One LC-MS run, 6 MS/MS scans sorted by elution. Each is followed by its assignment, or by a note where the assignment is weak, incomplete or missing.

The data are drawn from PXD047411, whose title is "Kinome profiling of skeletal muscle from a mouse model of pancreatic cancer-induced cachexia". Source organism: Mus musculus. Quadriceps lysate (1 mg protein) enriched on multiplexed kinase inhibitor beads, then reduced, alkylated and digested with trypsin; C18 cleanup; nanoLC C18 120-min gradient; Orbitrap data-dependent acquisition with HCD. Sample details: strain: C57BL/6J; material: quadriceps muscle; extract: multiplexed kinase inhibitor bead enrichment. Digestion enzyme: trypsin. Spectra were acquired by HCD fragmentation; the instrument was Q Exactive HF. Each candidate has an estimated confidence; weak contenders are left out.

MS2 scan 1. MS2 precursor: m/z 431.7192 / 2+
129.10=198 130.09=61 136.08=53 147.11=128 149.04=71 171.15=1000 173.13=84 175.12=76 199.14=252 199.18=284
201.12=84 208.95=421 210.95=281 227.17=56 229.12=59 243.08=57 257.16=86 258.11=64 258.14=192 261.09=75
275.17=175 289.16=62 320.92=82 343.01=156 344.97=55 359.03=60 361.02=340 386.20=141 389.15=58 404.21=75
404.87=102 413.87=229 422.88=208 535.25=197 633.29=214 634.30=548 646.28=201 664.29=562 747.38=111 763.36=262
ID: VVEMEQK 0.99
Intensity explained: 53% | Bond coverage: 6 of 6 | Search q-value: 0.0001 | Neutral mass: 861.424 Da
What each peak is: y1-H2O (129.10), y1-NH3 (130.09), y1 (147.11), a2 (171.15), b2 (199.14), VE-CO internal (201.12), VE internal (229.12), EM-H2O internal (243.08), y2-H2O (257.16), EQ internal (258.11), y2-NH3 (258.14), EM internal (261.09), y2 (275.17), y3-H2O (386.20), MEQ internal (389.15), y3 (404.21), y4 (535.25), y5-H2O (646.28), y5 (664.29), y6 (763.36)

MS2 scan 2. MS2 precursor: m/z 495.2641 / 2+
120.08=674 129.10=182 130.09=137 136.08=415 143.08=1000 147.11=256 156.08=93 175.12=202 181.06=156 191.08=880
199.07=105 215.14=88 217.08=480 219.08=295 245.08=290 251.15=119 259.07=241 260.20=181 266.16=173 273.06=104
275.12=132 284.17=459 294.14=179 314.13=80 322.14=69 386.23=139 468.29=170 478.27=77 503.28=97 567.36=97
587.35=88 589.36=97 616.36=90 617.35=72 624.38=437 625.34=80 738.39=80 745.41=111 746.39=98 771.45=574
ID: SMFGVAIHK 0.99
Intensity explained: 49% | Bond coverage: 6 of 8 | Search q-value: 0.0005 | Taxon: Mus musculus | Neutral mass: 988.514 Da
What each peak is: Imm-F (120.08), y1-H2O (129.10), y1-NH3 (130.09), y1 (147.11), a2 (191.08), b2 (219.08), IH internal (251.15), y2-H2O (266.16), y2 (284.17), y7(2+) (386.23), y4 (468.29), y5 (567.36), y6 (624.38), y7 (771.45)

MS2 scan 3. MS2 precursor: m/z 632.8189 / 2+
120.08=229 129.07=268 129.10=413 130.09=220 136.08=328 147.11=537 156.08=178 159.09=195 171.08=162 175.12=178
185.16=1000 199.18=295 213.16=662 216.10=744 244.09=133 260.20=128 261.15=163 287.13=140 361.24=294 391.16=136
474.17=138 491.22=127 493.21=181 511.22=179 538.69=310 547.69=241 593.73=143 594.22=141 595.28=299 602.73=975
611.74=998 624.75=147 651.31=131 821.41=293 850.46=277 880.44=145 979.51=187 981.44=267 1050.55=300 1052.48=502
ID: VLAC(cam)GLNEFNK 0.99
Intensity explained: 38% | Bond coverage: 6 of 10 | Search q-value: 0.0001 | Taxon: Mus musculus | Neutral mass: 1263.623 Da
What each peak is: Imm-F (120.08), y1-H2O (129.10), y1-NH3 (130.09), y1 (147.11), a2 (185.16), b2 (213.16), y2 (261.15), NEF internal (391.16), y8(2+) (491.22), y5 (651.31), y7 (821.41), y8 (981.44), y9 (1052.48)
Probably co-isolated: TNAENEFVTIK, 2+, precursor 633.32. Ions: b2 (216.10), y2 (260.20), b3 (287.13), y3 (361.24), y7 (850.46), y8 (979.51), y9 (1050.55)

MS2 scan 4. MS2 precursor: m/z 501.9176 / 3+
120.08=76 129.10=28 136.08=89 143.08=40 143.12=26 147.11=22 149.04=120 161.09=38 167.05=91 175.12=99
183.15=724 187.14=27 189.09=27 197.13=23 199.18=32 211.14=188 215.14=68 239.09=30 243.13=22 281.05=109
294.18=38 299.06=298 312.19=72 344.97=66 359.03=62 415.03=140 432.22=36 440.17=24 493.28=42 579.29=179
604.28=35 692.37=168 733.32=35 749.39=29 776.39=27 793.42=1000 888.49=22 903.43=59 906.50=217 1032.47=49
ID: STGLIEGLEYEHR 0.90
Intensity explained: 10% | Bond coverage: 6 of 12 | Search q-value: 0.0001 | Taxon: Mus musculus | Neutral mass: 1502.731 Da
What each peak is: Imm-Y (136.08), a2 (161.09), y1 (175.12), b2 (189.09), y4 (604.28), y5 (733.32), y7 (903.43), y8 (1032.47)

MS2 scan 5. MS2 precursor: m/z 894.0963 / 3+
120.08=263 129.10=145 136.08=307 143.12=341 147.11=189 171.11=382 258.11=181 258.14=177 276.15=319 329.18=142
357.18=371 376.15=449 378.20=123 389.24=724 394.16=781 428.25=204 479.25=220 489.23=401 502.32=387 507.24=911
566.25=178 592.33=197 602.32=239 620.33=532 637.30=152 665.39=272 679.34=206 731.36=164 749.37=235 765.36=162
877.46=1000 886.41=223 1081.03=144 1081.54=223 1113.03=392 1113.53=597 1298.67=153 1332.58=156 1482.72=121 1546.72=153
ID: VAEGVPTTEHLLTGLM(ox)EGQEYSFR 0.90
Intensity explained: 35% | Bond coverage: 6 of 23 | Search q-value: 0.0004 | Taxon: Mus musculus | Neutral mass: 2679.267 Da
What each peak is: Imm-F (120.08), Imm-Y (136.08), a2 (143.12), b2 (171.11), AEG internal (258.11), a4 (329.18), b4 (357.18), PTTEH internal (566.25), PTTEHL internal (679.34), y7 (886.41), y19-CH4SO(2+) (1081.03), y19-CH4SO(2+) 13C (1081.54), y19(2+) (1113.03), y19(2+) 13C (1113.53), y11 (1332.58), y13-CH4SO (1482.72), y13 (1546.72)

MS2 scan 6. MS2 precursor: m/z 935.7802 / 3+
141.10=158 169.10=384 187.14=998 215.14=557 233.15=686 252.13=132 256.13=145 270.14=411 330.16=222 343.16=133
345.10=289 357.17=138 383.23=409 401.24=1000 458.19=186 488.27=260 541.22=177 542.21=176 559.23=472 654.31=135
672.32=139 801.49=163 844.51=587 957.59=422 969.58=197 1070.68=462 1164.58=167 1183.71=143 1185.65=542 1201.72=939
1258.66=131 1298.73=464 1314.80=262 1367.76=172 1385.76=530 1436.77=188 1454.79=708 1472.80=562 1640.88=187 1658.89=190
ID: ELENAEFIPMPDSPAPLSAAFSQSEK 0.60; none of these 0.40
Neutral mass: 2804.319 Da
What each peak is: a2 (215.14), y11 (1164.58)